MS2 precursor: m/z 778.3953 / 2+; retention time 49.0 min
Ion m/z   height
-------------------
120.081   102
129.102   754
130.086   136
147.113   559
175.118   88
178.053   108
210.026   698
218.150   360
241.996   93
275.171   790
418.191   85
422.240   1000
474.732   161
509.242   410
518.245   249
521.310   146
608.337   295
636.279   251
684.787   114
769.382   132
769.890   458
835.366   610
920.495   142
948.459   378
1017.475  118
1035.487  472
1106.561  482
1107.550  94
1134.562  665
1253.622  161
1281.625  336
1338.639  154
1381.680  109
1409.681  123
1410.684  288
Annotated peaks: {"422.240": "y4", "275.171": "y3", "129.102": "y1-18", "1134.562": "b10", "835.366": "b7", "147.113": "y1", "1106.561": "a10", "1035.487": "b9", "769.890": "p-17^2+", "509.242": "b9-18^2+", "948.459": "b8", "218.150": "y2", "1281.625": "b11", "608.337": "y6", "636.279": "b5", "518.245": "b9^2+", "474.732": "b8^2+", "1253.622": "a11", "1338.639": "b12", "521.310": "y5", "130.086": "y1-17", "769.382": "p-18^2+", "1409.681": "b13", "1017.475": "b9-18", "1381.680": "a13", "120.081": "immonium F", "418.191": "b7^2+"}
Call: NSRYDAQISVFGAK (secure)
PTMs: none
Theoretical neutral mass: 1554.7791 Da
Error: -1.9 ppm
Intensity explained: 85%
Bonds covered: 8 of 13

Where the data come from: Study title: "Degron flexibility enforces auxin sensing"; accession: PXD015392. The sample is from Arabidopsis thaliana. Digestion protease: trypsin. Acquisition was done on Q Exactive Plus.